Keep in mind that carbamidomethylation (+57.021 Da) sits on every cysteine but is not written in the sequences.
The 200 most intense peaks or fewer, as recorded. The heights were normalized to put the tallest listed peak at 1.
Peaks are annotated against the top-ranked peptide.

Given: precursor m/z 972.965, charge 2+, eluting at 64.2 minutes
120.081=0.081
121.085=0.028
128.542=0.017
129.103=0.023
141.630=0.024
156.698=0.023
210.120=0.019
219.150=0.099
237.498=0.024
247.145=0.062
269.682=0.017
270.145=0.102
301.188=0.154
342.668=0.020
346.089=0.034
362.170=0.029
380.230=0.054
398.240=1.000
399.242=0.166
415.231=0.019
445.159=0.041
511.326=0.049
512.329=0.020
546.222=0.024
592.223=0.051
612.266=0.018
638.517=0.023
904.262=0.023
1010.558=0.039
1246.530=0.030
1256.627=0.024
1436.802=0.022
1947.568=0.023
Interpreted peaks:
301.188 y3 +PGK
398.240 y4 +P
511.326 y5 +I
1010.558 y11
247.145 b2 +FV
362.170 b3 +D
592.223 b5 +DD
129.103 y1-H2O
380.230 y4-H2O
219.150 a2
346.089 int. DDD
445.159 int. VDDD
120.081 F immonium
399.242 y4 M+1
512.329 y5 M+1
Top candidate: FVDDDVDEANTGGVIPPGK, 0.90
Chemical formula: C84H129N21O32 | Calculated monoisotopic mass: 1943.9113 Da | Intensity explained: 80% | Bonds covered: 7 of 18 | Source protein: Uncharacterized protein (AXG93_424s1050, A0A176WDR9) | Location: 170-188 | Protein's organism: Marchantia polymorpha | Measured neutral mass: 1943.915 Da

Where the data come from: Taxon: Marchantia polymorpha. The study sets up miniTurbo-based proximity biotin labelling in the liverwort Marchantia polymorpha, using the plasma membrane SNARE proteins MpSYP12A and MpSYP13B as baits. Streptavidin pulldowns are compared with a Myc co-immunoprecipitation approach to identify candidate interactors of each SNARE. Enzymatic digestion was performed using trypsin. Fragment spectra were generated by HCD and measured on Q Exactive.